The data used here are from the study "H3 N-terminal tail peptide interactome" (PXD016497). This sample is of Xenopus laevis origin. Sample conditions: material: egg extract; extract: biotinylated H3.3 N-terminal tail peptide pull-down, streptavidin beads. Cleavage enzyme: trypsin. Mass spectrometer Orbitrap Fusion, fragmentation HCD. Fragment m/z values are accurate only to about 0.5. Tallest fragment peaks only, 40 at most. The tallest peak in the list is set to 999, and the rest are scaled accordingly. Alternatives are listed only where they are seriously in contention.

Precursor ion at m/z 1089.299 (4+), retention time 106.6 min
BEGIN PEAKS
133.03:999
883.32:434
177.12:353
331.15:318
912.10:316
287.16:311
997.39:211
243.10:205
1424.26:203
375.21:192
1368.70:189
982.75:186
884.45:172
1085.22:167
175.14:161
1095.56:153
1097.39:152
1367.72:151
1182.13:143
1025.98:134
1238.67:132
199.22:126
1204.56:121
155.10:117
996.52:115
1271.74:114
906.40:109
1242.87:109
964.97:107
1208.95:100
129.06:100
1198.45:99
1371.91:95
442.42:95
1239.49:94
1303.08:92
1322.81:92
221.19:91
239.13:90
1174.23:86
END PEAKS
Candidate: AMEVDERPTEQYSDIGGLDKQIQELVEAIVLPMNHKEK at M+1 - 55% / AMEVDERPTEQYSDIGGLDKQ(deam)IQELVEAIVLPMNHKEK - 10% / AMEVDERPTEQYSDIGGLDKQIQ(deam)ELVEAIVLPMNHKEK - 10% / AMEVDERPTEQ(deam)YSDIGGLDKQIQELVEAIVLPMNHKEK - 5%
Neutral mass: 4353.167 Da (M+1 peak)
Assigned peaks under the best match: 129.06 -> y1-H2O, 175.14 -> a2, 442.42 -> y7²⁺, 883.32 -> y7, 884.45 -> y7 M+1, 982.75 -> b26³⁺, 996.52 -> y8, 1095.56 -> y9, 1182.13 -> b21²⁺ or y20²⁺, 1238.67 -> b22²⁺ or y21²⁺, 1271.74 -> b34³⁺, 1303.08 -> b23²⁺